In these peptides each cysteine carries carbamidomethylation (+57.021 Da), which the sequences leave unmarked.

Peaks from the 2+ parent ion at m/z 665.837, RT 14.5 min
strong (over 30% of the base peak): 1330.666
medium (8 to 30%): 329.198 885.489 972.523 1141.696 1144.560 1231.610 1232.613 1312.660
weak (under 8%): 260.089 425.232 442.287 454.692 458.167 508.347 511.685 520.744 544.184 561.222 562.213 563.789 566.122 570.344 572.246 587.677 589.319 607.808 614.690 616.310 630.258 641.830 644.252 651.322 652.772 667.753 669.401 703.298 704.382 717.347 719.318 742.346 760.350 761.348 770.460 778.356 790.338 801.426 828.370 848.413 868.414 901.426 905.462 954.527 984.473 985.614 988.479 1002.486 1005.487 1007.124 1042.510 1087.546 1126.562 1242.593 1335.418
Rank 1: VSGDSDTVQIGPR [0.99]
Modified residues: none; Molecular formula: C54H91N17O22; Cleavages seen: 9 of 12; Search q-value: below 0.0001; Observed mass: 1329.659 Da
Explained peaks: 260.09 internal-SGD, 329.20 y3, 442.29 y4, 561.22 b6, 563.79 y11-H2O 2+, 570.34 y5, 616.31 y12 2+, 644.25 b7-H2O, 761.35 b8, 770.46 y7, 885.49 y8, 972.52 y9, 984.47 b10-H2O, 1002.49 b10, 1087.55 y10, 1126.56 y11-H2O, 1144.56 y11, 1231.61 y12, 1232.61 y12 13C

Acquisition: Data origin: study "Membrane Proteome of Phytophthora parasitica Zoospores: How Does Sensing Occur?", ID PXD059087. Species of origin: Phytophthora nicotianae. The digestion used trypsin. The data come from timsTOF Pro.